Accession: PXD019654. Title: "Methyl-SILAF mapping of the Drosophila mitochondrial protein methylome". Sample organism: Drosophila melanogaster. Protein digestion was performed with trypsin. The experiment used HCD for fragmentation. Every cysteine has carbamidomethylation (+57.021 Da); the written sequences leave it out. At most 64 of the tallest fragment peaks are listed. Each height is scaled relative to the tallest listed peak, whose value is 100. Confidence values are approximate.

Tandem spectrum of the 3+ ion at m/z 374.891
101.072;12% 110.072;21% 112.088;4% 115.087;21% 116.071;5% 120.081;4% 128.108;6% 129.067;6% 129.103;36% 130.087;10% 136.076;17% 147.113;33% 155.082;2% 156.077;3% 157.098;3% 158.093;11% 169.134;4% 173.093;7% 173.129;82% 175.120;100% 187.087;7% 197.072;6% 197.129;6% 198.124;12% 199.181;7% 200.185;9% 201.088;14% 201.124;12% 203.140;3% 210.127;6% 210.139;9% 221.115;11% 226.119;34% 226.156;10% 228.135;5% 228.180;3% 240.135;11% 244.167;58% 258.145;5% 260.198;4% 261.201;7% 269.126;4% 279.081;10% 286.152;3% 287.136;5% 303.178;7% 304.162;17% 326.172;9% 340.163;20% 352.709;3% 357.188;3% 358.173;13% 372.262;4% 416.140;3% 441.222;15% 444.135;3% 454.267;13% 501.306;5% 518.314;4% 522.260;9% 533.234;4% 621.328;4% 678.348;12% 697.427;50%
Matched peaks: [(147.113, "y1 +K"), (244.167, "y2 +P"), (372.262, "y3 +K"), (501.306, "y4 +E"), (697.427, "y6 +PV"), (201.124, "b2 +TV"), (129.103, "y1-H2O"), (130.087, "y1-NH3"), (226.156, "y2-H2O"), (173.129, "a2"), (326.172, "internal PVE"), (454.267, "internal PVEK"), (101.072, "Imm-Q")]
Top candidate: TVPQPVEKPK
How sure: almost certain
Close rivals: none in contention
Chemical formula: C51H87N13O15
Matched intensity: 40%
Bonds covered: 6 of 9
Organism: Drosophila melanogaster
Observed mass: 1121.651 Da